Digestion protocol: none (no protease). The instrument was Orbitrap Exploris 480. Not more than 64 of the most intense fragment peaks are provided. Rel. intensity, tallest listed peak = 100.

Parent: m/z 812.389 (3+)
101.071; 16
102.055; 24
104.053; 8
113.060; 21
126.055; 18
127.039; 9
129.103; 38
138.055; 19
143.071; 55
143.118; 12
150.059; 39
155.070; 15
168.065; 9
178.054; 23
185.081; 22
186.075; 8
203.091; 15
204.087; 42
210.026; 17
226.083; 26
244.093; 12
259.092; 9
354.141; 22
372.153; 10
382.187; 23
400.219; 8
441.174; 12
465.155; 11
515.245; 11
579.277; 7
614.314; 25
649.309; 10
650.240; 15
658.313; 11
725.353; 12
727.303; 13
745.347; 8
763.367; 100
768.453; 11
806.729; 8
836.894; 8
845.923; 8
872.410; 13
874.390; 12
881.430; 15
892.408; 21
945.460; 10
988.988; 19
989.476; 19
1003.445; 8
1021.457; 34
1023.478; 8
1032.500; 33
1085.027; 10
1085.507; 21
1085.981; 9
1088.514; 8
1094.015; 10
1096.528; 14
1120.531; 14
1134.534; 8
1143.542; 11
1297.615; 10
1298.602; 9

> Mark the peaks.
150.059 [y1+ +M], 579.277 [y5+], 763.367 [y7+ +PS], 382.187 [y7++], 892.408 [y8+ +E], 1021.457 [y9+ +E], 1120.531 [y10+ +V], 845.923 [y15++], 881.430 [y16++ +A], 945.460 [y17++ +Q], 988.988 [y18++ +S], 1032.500 [y19++ +S], 1096.528 [y20++ +Q], 244.093 [b2+ +EN], 372.153 [b3+ +Q], 658.313 [b12++], 836.894 [b15++ +VEE], 1094.015 [b20++], 1143.542 [b21++ +V], 745.347 [y7-H2O+], 874.390 [y8-H2O+], 1003.445 [y9-H2O+], 1023.478 [y19-H2O++], 226.083 [b2-H2O+], 354.141 [b3-H2O+], 441.174 [b4-H2O+], 727.303 [b7-H2O+], 1297.615 [b12-H2O+], 1298.602 [b12-NH3+], 649.309 [b12-H2O++], 1085.507 [b20-NH3++], 1134.534 [b21-H2O++], 102.055 [a1+], 259.092 [int. EE], 400.219 [int. PSSK], 515.245 [int. PSSKD], 614.314 [int. PSSKDV], 101.071 [imm(Q)], 104.053 [imm(M)]

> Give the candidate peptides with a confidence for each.
ENQSSQAELKEAVEEPSSKDVM (prob. 90%)

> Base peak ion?
At m/z 763.367: y7+, corresponding to the last 7 residues (PSSKDVM), charge 1+.

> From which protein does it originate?
Chromogranin-A (CHGA, P10645), residues 109 to 130.